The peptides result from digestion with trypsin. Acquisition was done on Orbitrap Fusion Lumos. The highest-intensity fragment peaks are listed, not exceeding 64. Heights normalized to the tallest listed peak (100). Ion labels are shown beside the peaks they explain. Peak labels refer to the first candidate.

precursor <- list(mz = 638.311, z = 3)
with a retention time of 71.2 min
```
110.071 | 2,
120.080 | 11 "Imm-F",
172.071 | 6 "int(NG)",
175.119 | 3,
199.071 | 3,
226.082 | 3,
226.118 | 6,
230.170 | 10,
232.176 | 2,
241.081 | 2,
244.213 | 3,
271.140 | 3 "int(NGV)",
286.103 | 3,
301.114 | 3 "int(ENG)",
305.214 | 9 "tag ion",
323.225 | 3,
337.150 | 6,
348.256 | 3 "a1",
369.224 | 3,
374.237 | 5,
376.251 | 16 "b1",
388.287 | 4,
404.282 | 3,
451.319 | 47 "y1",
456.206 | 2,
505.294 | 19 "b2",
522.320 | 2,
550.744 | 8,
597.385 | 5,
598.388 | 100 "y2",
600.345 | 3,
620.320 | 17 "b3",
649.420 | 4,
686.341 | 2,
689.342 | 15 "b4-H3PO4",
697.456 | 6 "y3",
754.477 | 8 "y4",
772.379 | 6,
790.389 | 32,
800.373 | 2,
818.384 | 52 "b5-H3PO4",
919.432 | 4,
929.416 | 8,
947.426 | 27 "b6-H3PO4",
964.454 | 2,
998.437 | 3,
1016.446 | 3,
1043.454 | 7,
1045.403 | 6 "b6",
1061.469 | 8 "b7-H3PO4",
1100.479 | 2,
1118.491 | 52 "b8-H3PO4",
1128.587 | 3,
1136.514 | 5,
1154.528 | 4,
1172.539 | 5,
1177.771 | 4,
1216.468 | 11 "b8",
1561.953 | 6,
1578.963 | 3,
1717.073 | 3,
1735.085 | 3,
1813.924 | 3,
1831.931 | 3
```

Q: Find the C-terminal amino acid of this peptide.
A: Lysine, i.e. K.

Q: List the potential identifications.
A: [TMTpro]-AEDS[Phospho]EENGVFK[TMTpro] 99%

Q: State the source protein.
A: Integrin-binding sialoprotein (Ibsp, Q61711), residues 28 to 38.

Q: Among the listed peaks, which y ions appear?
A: y1, y2, y3 and y4.